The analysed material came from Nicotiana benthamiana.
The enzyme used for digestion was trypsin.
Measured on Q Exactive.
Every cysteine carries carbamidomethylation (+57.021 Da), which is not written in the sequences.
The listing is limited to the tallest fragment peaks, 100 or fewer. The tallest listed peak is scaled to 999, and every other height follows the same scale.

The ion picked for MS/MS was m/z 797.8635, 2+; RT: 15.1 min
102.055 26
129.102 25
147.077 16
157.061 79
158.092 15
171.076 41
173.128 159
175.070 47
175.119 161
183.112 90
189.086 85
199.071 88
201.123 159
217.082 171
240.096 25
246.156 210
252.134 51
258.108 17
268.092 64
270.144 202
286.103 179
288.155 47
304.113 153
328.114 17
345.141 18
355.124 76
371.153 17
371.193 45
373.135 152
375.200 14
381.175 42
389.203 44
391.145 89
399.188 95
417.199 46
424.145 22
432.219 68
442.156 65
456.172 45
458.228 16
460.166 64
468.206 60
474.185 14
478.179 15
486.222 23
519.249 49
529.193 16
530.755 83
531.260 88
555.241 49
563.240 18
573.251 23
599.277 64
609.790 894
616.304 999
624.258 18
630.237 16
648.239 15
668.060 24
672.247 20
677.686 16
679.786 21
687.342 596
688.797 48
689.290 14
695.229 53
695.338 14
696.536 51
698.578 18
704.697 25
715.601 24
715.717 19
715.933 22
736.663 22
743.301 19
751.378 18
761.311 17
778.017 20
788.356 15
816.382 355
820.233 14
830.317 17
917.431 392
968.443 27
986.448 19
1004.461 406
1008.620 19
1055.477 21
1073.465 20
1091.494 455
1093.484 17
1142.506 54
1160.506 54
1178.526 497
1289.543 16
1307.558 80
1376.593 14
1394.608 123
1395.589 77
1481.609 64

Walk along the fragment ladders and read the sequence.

With m/z 797.8635 and charge 2+, the precursor has a neutral mass of 1593.712 Da.

y ladder from the C-terminus, baseline water + proton = 19.018:
y1 175.119: +156.101 = R
y2 246.156: +71.037 = A
y3 375.200: +129.044 = E
y4 432.219: +57.019 = G
y5 519.249: +87.030 = S
y6 616.304: +97.055 = P
y7 687.342: +71.038 = A
y8 816.382: +129.040 = E
y9 917.431: +101.049 = T
y10 1004.461: +87.030 = S
y11 1091.494: +87.033 = S
y12 1178.526: +87.032 = S
y13 1307.558: +129.032 = E
y14 1394.608: +87.050 = S
Step from the last y ion to MH+: 200.11 = a gap that fits L/I + S, or T + V (order open)

With a proton (1.007) as the starting point, the b ladder from the N-terminus reads:
b2 201.123: +200.116 = a gap that fits L/I + S, or T + V (order open)
b3 288.155: +87.032 = S
b4 417.199: +129.044 = E

So far the sequence reads <gap 200.116>SESSSTEAPSGEAR, with masses in place of the unread parts.

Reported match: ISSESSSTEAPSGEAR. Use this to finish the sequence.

- IS: calculated 200.116, observed 200.116
Its calculated mass is 1593.712 Da, and the precursor gives 1593.712.

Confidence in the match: 99%
Fragment matches:
102.06,imm. E
147.08,int(SS-CO)
157.06,int(SS-H2O)
158.09,y1-NH3
171.08,int(ST-H2O)
173.13,a2
175.07,int(SS)
175.12,y1
183.11,b2-H2O
189.09,int(ST)
199.07,int(SE-H2O)
201.12,b2
217.08,int(SE)
240.10,int(GEA-H2O)
246.16,y2
258.11,int(GEA)
270.14,b3-H2O
286.10,int(SSE-H2O)
288.16,b3
304.11,int(SSE)
345.14,int(SGEA)
371.15,int(PSGE)
375.20,y3
389.20,a4
391.15,int(SSES)
399.19,b4-H2O
417.20,b4
432.22,y4
486.22,b5-H2O
519.25,y5
573.25,b6-H2O
599.28,y6-NH3
616.30,y6
687.34,y7
688.80,y14-H2O++
689.29,y14-NH3++
816.38,y8
917.43,y9
986.45,y10-H2O
1004.46,y10
1091.49,y11
1160.51,y12-H2O
1178.53,y12
1307.56,y13
1376.59,y14-H2O
1394.61,y14